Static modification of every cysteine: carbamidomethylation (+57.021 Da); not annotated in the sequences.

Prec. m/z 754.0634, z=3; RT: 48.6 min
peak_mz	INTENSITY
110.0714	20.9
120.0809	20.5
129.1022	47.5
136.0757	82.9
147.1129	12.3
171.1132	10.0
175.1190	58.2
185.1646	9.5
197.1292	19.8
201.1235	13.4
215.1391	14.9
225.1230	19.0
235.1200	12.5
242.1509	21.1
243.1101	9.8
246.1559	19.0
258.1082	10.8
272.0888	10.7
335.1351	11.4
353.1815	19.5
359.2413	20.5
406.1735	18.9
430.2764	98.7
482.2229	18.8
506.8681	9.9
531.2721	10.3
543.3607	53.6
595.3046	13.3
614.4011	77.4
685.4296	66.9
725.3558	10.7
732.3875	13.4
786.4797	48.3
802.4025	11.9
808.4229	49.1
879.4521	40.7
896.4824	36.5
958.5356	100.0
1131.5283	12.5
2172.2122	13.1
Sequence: QLQELNVAYNGAGDTAALALAR as its M+1 isotope
P(correct): 90%
Mods: none
Chemical formula: C97H159N29O33
Share of listed intensity explained: 77%
Protein's organism: Homo sapiens
Neutral mass: 2259.168 Da (M+1 peak)
What each peak is:
136.0757  Y immonium
171.1132  VA internal
175.1190  y_1
225.1230  b_2-NH3
242.1509  b_2
243.1101  NGA internal
246.1559  y_2
258.1082  QE internal
335.1351  YNG internal
353.1815  b_3-NH3
359.2413  y_3
406.1735  AYNG internal
430.2764  y_4
482.2229  b_4-NH3
543.3607  y_5
595.3046  b_5-NH3
614.4011  y_6
685.4296  y_7
786.4797  y_8
808.4229  b_7-NH3
879.4521  b_8-NH3
896.4824  b_8
958.5356  y_10

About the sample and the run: Sample origin: Homo sapiens. Proteins were cut into peptides with trypsin. Tandem mass spectra were obtained by HCD.